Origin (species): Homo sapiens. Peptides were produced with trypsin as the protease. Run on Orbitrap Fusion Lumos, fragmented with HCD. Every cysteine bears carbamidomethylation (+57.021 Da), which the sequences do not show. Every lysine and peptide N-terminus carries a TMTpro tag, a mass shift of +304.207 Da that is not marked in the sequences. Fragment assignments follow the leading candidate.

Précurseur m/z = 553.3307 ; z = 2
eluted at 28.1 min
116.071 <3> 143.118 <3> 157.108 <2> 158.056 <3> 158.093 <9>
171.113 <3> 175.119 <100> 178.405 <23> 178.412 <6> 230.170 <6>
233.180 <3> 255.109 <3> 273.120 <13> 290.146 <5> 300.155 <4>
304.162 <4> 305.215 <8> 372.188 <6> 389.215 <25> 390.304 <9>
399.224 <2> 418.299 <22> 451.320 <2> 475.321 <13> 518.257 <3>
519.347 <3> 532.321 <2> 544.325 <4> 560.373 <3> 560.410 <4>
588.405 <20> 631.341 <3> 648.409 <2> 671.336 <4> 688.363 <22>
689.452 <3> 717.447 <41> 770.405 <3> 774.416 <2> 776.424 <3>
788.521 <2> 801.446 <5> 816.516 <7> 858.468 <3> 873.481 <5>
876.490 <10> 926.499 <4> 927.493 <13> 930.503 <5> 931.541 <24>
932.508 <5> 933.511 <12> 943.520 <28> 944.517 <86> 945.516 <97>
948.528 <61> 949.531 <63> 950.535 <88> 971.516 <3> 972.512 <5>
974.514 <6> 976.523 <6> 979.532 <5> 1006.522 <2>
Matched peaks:
175.119: y1
290.146: y2
389.215: y3
518.257: y4
631.341: y5
688.363: y6
418.299: b1
475.321: b2
588.405: b3
717.447: b4
816.516: b5
931.541: b6
157.108: y1-H2O
158.093: y1-NH3
273.120: y2-NH3
372.188: y3-NH3
671.336: y6-NH3
390.304: a1
560.410: a3
689.452: a4
788.521: a5
544.325: prec-H2O 2+
300.155: int. GLE
399.224: int. GLEV
305.215: tag ion
Best hit: IGLEVDR (0.99)
Precursor error: +0.4 ppm; Bond coverage: 6 of 6; Protein: YTH domain-containing protein 1 (YTHDC1, Q96MU7); Measured neutral mass: 1104.647 Da; Order not fixed by the main ion series: none